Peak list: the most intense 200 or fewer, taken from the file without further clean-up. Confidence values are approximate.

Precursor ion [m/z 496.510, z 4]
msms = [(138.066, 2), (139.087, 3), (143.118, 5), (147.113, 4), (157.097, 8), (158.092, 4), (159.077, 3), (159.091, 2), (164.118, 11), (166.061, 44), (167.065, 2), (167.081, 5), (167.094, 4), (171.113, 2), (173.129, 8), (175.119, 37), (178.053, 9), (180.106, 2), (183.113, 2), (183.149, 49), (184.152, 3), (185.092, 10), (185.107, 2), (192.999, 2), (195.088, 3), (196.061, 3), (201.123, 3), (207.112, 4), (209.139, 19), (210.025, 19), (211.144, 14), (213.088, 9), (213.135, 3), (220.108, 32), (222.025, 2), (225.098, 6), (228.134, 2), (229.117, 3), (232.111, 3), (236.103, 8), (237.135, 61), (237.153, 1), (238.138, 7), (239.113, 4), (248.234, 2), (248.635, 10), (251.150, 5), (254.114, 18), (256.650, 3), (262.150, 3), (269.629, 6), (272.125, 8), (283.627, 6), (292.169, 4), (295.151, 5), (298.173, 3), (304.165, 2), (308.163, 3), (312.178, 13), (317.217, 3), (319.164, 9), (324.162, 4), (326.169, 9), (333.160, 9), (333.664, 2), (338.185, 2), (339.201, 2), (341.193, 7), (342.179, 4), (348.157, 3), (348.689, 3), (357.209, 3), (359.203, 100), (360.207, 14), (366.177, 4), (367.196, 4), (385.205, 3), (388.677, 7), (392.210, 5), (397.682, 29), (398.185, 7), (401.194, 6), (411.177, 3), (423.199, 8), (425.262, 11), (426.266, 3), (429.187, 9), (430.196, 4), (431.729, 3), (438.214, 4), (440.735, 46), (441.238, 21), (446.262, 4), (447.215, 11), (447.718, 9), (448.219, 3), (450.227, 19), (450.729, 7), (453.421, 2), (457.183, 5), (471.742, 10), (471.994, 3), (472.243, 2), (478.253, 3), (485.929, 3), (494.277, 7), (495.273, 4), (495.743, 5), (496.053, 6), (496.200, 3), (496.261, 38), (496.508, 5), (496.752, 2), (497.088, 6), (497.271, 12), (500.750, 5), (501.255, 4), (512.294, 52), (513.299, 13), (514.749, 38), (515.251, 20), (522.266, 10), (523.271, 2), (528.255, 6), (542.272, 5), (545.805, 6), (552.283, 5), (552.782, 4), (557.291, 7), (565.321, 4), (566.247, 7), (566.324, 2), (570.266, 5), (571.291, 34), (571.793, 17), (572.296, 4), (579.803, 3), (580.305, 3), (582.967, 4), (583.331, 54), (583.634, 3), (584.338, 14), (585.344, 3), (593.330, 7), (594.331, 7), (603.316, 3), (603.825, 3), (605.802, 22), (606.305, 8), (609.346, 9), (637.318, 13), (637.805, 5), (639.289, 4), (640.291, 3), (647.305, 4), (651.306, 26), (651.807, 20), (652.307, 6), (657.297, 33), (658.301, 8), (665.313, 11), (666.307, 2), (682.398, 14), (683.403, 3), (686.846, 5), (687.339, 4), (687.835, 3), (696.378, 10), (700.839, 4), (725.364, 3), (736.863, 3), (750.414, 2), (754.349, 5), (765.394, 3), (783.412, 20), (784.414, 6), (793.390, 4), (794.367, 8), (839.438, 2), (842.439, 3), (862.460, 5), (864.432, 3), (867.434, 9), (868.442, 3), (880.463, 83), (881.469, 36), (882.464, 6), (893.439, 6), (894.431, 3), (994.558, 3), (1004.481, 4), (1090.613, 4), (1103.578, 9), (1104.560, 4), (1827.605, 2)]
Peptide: VHSFGHLDPLPSSLHPSR (secure)
Mods: none | Matched intensity: 40% | Bonds covered: 15 of 17 | Protein: Uncharacterized protein (LtaPh_1708400, A0A640KF08) | Neutral mass: 1982.011 Da | Stretches of unproven order: F4-G5, P9-L10
Peak labels:
mz,ion
175.119,y1
262.150,y2
359.203,y3
180.106,y3^2
248.635,y4^2
609.346,y5
696.378,y6
348.689,y6^2
783.412,y7
392.210,y7^2
880.463,y8
440.735,y8^2
1090.613,y10
545.805,y10^2
603.316,y11^2
485.929,y13^3
582.967,y16^3
471.742,y17^4
237.135,b2
324.162,b3
528.255,b5
665.313,b6
333.160,b6^2
893.439,b8
447.215,b8^2
1103.578,b10
552.283,b10^2
542.272,b15^3
158.092,y1-NH3
341.193,y3-H2O
342.179,y3-NH3
478.253,y4-H2O
765.394,y7-H2O
862.460,y8-H2O
431.729,y8-H2O^2
647.305,b6-H2O
438.214,b8-H2O^2
209.139,a2
637.318,a6
496.508,precursor^4
254.114,PSS-H2O internal
272.125,PSS internal
298.173,LPS internal
326.169,LDP internal
366.177,HLD internal
385.205,LPSS internal
423.199,GHLD internal
429.187,HSFG internal
522.266,PSSLH internal
238.138,b2 isotope
333.664,b6^2 isotope
360.207,y3 isotope
441.238,y8^2 isotope
447.718,b8^2 isotope
448.219,b8^2 2nd isotope
471.994,y17^4 isotope
472.243,y17^4 2nd isotope
523.271,PSSLH internal isotope
552.782,b10^2 isotope
784.414,y7 isotope
881.469,y8 isotope
882.464,y8 2nd isotope
Likely co-fragmented peptide: RWVRDADELC(+57.02)VASIHR [z=4] - y2 312.178, y3 425.262, y4 512.294, y5 583.331, y6 682.398

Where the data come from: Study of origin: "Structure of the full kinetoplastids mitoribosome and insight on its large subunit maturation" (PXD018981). Organisms in this study: Leishmania tarentolae and Trypanosoma cruzi cruzi. The peptides result from digestion with trypsin. The fragmentation method was HCD, and the measurements were made on Q Exactive.